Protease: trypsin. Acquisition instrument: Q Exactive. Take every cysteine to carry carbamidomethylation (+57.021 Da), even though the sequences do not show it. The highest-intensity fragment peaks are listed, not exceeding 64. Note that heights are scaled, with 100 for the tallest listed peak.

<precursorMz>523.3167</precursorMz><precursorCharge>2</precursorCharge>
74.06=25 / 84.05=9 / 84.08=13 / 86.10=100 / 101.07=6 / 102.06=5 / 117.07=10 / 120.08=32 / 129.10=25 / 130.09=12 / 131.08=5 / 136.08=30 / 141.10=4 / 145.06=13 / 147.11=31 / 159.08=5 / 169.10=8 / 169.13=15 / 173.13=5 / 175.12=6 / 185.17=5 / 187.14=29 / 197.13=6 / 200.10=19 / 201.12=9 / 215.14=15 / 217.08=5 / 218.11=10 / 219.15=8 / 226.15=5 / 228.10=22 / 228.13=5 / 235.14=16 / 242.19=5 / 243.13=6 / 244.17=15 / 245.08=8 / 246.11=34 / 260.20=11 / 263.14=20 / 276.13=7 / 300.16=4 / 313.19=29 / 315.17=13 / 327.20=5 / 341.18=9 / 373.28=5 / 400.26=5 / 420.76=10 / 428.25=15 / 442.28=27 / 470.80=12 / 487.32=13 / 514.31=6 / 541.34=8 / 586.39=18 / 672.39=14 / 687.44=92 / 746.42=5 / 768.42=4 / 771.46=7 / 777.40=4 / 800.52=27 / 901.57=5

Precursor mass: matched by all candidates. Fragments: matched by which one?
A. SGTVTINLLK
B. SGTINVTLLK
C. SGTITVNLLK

Answer: C

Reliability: 99%
Peak annotations: 86.10 -> imm L/I; 687.44 -> y6; 246.11 -> b3; 147.11 -> y1; 187.14 -> int TI-CO; 442.28 -> y8-H2O++; 800.52 -> y7; 129.10 -> y1-H2O; 74.06 -> imm T; 228.10 -> b3-H2O; 586.39 -> y5; 428.25 -> int ITVN; 215.14 -> int TI; 145.06 -> b2; 315.17 -> int TVN; 487.32 -> y4; 84.08 -> imm K-NH3; 470.80 -> y9-H2O++; 130.09 -> y1-NH3; 260.20 -> y2; 218.11 -> a3; 117.07 -> a2; 201.12 -> int TV; 341.18 -> b4-H2O; 197.13 -> int TI-H2O; 514.31 -> p-H2O++; 327.20 -> int VNL; 373.28 -> y3; 173.13 -> int TV-CO; 131.08 -> int GT-CO; 228.13 -> int NL; 242.19 -> y2-H2O; 159.08 -> int GT; 901.57 -> y8; 768.42 -> b8-H2O